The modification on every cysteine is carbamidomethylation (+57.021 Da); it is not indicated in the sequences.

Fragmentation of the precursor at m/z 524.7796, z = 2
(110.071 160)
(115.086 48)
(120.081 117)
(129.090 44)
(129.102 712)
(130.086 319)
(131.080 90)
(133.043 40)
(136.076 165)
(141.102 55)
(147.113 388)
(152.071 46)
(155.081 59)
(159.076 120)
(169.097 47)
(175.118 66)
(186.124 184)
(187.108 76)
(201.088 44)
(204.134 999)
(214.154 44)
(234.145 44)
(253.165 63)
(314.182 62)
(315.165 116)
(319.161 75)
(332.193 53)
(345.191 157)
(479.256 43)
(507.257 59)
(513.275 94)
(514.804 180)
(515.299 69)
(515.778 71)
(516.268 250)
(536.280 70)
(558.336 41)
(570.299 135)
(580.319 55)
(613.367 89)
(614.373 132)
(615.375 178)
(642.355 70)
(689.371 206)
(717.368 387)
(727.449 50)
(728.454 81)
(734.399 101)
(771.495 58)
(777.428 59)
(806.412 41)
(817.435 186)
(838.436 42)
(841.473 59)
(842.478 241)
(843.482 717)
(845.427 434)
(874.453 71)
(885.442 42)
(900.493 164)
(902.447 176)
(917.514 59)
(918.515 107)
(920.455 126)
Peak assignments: 147.11 (y1 +K) | 204.13 (y2 +G) | 332.19 (y3 +Q) | 479.26 (y4 +F) | 536.28 (y5 +G) | 513.28 (b5) | 570.30 (b6 +G) | 717.37 (b7 +F) | 845.43 (b8 +Q) | 902.45 (b9 +G) | 129.10 (y1-H2O) | 130.09 (y1-NH3) | 186.12 (y2-H2O) | 187.11 (y2-NH3) | 314.18 (y3-H2O) | 315.17 (y3-NH3) | 689.37 (a7) | 817.44 (a8) | 874.45 (a9) | 515.78 (p-H2O^2+) | 516.27 (p-NH3^2+) | 120.08 (Imm-F)
Peptide call: GGRELGFQGK
How sure: 0.99
Runners-up: n/a
Modifications: none
Error: -1.4 ppm
Bonds covered: 5 of 9
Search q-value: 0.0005
Protein match: Microtubule-associated protein 1A (Map1a, Q9QYR6)
Protein positions: 699-708
Taxon: Mus musculus
Neutral mass: 1047.545 Da
Cleavage: one end was not made by the enzyme

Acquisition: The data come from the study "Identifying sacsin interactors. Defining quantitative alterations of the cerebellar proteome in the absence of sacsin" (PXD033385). The study's record names Homo sapiens and Mus musculus. Experimental condition: strain: C57BL/6; material: cerebellum; genotype: wild type; extract: whole tissue lysate (8 M urea); method: Orbitrap Exploris 480. The protease here was trypsin. Fragmentation was carried out by HCD.